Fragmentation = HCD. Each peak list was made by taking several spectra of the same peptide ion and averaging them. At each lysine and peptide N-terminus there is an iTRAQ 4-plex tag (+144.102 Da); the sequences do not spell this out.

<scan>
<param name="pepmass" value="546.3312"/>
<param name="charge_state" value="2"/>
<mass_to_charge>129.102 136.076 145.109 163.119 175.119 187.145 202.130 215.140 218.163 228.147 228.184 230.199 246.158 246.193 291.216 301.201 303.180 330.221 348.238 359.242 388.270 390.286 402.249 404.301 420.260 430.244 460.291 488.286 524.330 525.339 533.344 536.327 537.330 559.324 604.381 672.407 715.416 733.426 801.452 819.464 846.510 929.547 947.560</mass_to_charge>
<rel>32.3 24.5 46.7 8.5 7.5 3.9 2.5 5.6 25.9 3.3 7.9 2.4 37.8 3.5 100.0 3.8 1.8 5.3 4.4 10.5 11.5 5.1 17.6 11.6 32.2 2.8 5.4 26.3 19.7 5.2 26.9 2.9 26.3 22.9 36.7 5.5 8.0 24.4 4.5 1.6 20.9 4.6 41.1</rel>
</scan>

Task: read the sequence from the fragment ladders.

Precursor (2+) at m/z 546.3312: neutral mass 1090.648 Da.

y-ion series, C-terminus onward, starting at 19.018 (water plus a proton):
y1 291.216: +272.198 = K(+144.10)
y2 420.260: +129.044 = E
y3 533.344: +113.084 = L/I
y4 604.381: +71.037 = A
y5 733.426: +129.045 = E
y6 846.510: +113.084 = L/I
Remaining mass between the last y ion and MH+: 245.15 = T with the terminal +144.10

b series, N-terminal end first, starting from the mass of a proton (1.007):
b1 246.158: +245.151 = T with the terminal +144.10
b2 359.242: +113.084 = L/I
b3 488.286: +129.044 = E
b4 559.324: +71.038 = A
b5 672.407: +113.083 = L/I
b6 801.452: +129.045 = E
End of the b ladder to MH+ - H2O: 272.19 = K(+144.10)

The matched sequence, TIEALEK, has a theoretical mass of 1090.648 Da. Telling L from I takes more than these masses.

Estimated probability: 0.99
What each peak is: y1 (291.22) | y2 (420.26) | y3 (533.34) | y4 (604.38) | y5 (733.43) | y6 (846.51) | b1 (246.16) | b2 (359.24) | b3 (488.29) | b4 (559.32) | b5 (672.41) | b6 (801.45) | y2-H2O (402.25) | y5-H2O (715.42) | a1 (218.16) | a3 (460.29) | precursor-H2O(2+) (537.33) | whole tag (145.11)